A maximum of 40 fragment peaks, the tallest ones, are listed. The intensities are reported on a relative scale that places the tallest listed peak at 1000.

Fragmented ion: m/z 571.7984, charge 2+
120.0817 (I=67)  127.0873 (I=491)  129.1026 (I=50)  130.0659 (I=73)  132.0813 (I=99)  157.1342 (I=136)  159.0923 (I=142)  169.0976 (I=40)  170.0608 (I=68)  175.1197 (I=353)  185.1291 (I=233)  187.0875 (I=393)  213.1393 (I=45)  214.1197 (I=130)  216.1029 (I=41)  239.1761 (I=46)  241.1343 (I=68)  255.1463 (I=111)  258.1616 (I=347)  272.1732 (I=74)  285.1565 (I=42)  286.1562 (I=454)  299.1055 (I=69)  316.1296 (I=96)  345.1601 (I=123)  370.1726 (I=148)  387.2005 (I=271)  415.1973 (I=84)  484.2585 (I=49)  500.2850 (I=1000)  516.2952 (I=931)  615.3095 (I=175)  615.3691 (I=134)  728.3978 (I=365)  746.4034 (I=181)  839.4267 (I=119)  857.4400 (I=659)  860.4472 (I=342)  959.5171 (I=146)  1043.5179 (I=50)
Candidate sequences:
1. VWELDLPN(deam)R | 99%
Molecular formula: C52H79N13O16; Share of listed intensity explained: 50%; Backbone bonds with an ion: 7 of 8; Source protein: Cilia- and flagella-associated protein 52 (CFAP52, Q8N1V2); Position in protein: 184-192; Species: Homo sapiens; Observed mass: 1141.582 Da
Peak assignments: imm(W) 159.0923; y1 175.1197; a2 258.1616; b2 286.1562; internal WE 316.1296; y3-NH3 370.1726; y3 387.2005; b3 415.1973; y4 500.2850; y5 615.3095; y6 728.3978; y7-H2O 839.4267; y7 857.4400; y8 1043.5179

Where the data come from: Source organism: Homo sapiens. Enzyme: trypsin. The technique used to fragment the peptides was HCD.